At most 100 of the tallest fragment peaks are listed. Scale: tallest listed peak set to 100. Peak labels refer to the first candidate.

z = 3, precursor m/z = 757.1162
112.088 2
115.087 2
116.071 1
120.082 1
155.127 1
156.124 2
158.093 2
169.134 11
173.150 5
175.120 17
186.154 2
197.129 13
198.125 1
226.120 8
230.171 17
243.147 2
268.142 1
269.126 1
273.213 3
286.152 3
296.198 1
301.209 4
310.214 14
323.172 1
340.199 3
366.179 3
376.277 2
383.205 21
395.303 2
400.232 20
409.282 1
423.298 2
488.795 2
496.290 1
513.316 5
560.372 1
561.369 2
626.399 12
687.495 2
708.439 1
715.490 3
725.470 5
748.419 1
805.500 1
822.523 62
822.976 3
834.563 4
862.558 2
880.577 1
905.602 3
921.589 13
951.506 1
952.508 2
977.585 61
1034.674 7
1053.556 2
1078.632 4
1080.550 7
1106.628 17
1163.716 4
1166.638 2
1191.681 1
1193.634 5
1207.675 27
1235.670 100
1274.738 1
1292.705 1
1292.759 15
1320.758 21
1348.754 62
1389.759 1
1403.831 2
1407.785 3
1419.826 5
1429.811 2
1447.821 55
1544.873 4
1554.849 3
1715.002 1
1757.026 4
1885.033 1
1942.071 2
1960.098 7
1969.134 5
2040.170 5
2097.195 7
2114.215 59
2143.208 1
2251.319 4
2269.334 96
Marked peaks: 112.088: imm R-NH3, 120.082: imm F, 158.093: y1-NH3, 169.134: int VP-CO, 175.120: y1, 197.129: int VP, 198.125: int PQ-CO, 226.120: int PQ, 230.171: cleaved tag, 273.213: a1, 286.152: y2-NH3, 296.198: int VPV, 301.209: b1, 310.214: int IVP, 383.205: y3-NH3, 400.232: y3, 409.282: int IVPV, 423.298: int PVLI, 496.290: y4-NH3, 513.316: y4, 626.399: y5, 687.495: a3, 708.439: y6-NH3, 715.490: b3, 725.470: y6, 805.500: y7-NH3, 822.523: y7, 834.563: a4, 862.558: b4, 921.589: y8, 977.585: b5, 1034.674: y9, 1078.632: a6, 1106.628: b6, 1163.716: y10, 1207.675: a7, 1235.670: b7, 1274.738: y11-H2O, 1292.759: y11, 1320.758: a8, 1348.754: b8, 1407.785: y12, 1419.826: a9, 1429.811: b9-H2O, 1447.821: b9, 1544.873: b10, 1554.849: y13, 1757.026: b12, 1969.134: y15, 2269.334: prec
Proposed peptides:
1) [+229.1629]-AGK[+229.1629]FDEEIVPVLIPQR (0.99)
Mods: a TMT 6/10/11-plex tag on the N-terminus and a TMT 6/10/11-plex tag on K3 | Molecular formula: C99[13C]8H175N23[15N]2O28 | Precursor error: +0.9 ppm | Bond coverage: 13 of 15 | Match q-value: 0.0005 | Protein: Acetyl-CoA acetyltransferase (phaA, P14611) | Residues: 192-207 | Measured neutral mass: 2268.327 Da | Order not fixed by the main ion series: G2-K3, P14-Q15

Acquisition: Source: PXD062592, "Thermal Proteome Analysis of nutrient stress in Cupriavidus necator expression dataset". The specimen is from Cupriavidus necator H16. Recorded for this sample: strain: H16; material: cells. Digestion was done with trypsin. Spectra from Q Exactive. Charge deconvolution was applied to those fragments whose charge was readable.